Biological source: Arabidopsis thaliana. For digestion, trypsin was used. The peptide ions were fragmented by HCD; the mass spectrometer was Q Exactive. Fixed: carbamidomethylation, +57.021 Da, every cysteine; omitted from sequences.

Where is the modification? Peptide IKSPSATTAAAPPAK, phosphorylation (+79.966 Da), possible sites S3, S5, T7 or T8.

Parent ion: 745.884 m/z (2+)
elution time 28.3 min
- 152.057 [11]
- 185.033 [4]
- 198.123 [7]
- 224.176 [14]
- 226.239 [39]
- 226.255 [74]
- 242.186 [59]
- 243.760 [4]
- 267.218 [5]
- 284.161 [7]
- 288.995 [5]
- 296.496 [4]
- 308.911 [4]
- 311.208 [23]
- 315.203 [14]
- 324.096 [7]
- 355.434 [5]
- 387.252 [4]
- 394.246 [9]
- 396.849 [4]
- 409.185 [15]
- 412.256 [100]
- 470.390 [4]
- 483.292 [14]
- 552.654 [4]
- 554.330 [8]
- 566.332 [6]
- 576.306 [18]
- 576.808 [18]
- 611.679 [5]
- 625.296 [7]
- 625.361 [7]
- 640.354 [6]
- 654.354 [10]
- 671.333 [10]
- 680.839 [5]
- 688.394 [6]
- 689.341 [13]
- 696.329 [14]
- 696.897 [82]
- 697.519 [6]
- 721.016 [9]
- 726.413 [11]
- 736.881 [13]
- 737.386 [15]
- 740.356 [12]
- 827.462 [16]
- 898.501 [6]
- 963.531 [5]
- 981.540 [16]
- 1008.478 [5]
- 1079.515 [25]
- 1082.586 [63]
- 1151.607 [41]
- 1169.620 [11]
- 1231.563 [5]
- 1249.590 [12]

Agreement with b3 at 409.185 and y12 at 1082.586 is found for S3 but not for S5. ion(s): b3 at 409.185, y9 at 827.462 and y12 at 1082.586 | fits: S3 | does not fit: T7. Placement on S3 fits b3 at 409.185, y9 at 827.462 and y12 at 1082.586; placement on T8 does not. The position is S3, as in IKS[Phospho]PSATTAAAPPAK.

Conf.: 99%
Annotation: b2-H2O 224.176, b2 242.186, b3-H3PO4 311.208, y3 315.203, y4-H2O 394.246, b3 409.185, y4 412.256, y5 483.292, y6 554.330, b6-H3PO4 566.332, y13-H3PO4^2 576.306, y13-H3PO4^2 isotope 576.808, y13^2 625.296, y7 625.361, y14-H3PO4^2 640.354, y14^2 689.341, precursor-H3PO4^2 696.897, y8 726.413, precursor-H2O^2 736.881, precursor-H2O^2 isotope 737.386, y9 827.462, y10 898.501, b11-H3PO4 981.540, b10 1008.478, b11 1079.515, y12 1082.586, y13-H3PO4 1151.607, y13-H2O 1231.563, y13 1249.590